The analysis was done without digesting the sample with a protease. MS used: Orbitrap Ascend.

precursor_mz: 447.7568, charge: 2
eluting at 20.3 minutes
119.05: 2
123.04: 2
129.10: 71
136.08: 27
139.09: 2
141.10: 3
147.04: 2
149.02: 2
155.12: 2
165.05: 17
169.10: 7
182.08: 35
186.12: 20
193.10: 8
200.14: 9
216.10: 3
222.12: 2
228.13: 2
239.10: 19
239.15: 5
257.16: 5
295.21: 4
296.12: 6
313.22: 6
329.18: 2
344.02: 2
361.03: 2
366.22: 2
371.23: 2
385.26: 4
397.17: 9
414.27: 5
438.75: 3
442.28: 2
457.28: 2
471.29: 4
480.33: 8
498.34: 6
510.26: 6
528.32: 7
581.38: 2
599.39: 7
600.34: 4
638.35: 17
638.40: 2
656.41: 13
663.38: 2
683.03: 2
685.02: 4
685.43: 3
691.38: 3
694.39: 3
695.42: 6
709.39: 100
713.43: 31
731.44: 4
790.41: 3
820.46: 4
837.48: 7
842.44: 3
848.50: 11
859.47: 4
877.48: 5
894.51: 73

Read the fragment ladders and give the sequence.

A neutral mass of 893.499 Da follows from the precursor at m/z 447.7568 with charge 2+.

y ions read from the C-terminal end; the starting point is water plus a proton (19.018):
y1 182.08: +163.06 = Y
y2 239.10: +57.02 = G
y3 296.12: +57.02 = G
y4 397.17: +101.05 = T
y5 510.26: +113.09 = L/I
y6 638.35: +128.09 = K
y7 709.39: +71.04 = A
y8 837.48: +128.09 = K
MH+ minus the last y ion: 57.03 = G

The b-ion series, read from the N-terminus, with a start of 1.007 (one proton):
b2 186.12: +185.11 = maybe G + K; order not shown
b3 257.16: +71.04 = A
b4 385.26: +128.10 = K
b5 498.34: +113.08 = L/I
b6 599.39: +101.05 = T
b7 656.41: +57.02 = G
b8 713.43: +57.02 = G
MH+ - H2O - last b ion: 163.07 = Y

Record: peptide GKAKITGGY, matched; mass 893.497 Da, calculated. Caveat: nothing in these steps tells L from I.

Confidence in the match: secure, 99%
Marked peaks: y1 182.08 | y2 239.10 | y3 296.12 | y4 397.17 | y5 510.26 | y6 638.35 | y7 709.39 | y8 837.48 | b2 186.12 | b3 257.16 | b4 385.26 | b5 498.34 | b6 599.39 | b7 656.41 | b8 713.43 | y7-H2O 691.38 | y8-NH3 820.46 | b2-NH3 169.10 | b3-H2O 239.15 | b5-H2O 480.33 | b6-H2O 581.38 | b7-H2O 638.40 | b8-H2O 695.42 | a8 685.43 | p-H2O++ 438.75 | p 894.51 | int(KA) 200.14 | int(TGG) 216.10 | int(AKI) 313.22 | int(ITGG) 329.18 | int(AKIT) 414.27 | immonium Y 136.08